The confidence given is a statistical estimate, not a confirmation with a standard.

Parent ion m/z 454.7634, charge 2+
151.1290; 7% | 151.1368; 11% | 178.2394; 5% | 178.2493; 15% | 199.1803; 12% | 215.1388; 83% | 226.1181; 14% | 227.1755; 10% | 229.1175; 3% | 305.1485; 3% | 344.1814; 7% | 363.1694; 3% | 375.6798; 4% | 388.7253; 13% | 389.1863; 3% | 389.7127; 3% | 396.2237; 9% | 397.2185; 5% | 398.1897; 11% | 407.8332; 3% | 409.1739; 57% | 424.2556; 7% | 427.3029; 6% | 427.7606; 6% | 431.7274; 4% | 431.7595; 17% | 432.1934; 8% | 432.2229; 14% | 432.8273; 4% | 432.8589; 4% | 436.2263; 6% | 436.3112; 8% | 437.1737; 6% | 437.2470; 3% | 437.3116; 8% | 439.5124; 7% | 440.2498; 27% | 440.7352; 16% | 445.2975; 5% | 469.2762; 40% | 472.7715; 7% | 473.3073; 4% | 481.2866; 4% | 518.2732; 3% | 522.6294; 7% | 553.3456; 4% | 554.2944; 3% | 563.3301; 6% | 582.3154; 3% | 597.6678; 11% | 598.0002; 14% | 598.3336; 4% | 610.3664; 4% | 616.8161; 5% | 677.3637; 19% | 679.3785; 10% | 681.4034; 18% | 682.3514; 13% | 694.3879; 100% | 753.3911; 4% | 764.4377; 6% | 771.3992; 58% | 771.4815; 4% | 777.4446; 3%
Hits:
#1 LIAGNPQPV (0.99)
Elemental formula: C41H69N11O12
Calculated monoisotopic mass: 907.5127 Da
Intensity explained: 39%
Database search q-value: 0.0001
Organism: Homo sapiens
Ions assigned:
mz,ion
199.1803,a2
215.1388,y2
227.1755,b2
440.2498,y4
469.2762,b5
554.2944,y5
677.3637,b7-NH3
682.3514,y7
694.3879,b7

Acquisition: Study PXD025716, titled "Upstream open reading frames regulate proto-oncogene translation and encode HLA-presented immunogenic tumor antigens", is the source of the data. The biological source of the sample is Homo sapiens. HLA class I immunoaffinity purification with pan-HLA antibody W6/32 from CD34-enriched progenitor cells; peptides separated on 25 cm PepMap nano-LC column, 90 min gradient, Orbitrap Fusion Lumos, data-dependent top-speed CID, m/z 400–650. Sample details: material: CD34-enriched hematopoietic progenitor cells from mobilized blood; clinical group: benign (no hematological malignancy); extract: HLA class I peptides (W6/32 immunoaffinity); method: nano-LC-MS/MS, Orbitrap Fusion Lumos, CID, positive. Digestion: none; peptides measured without protease treatment. The fragments were produced by CID.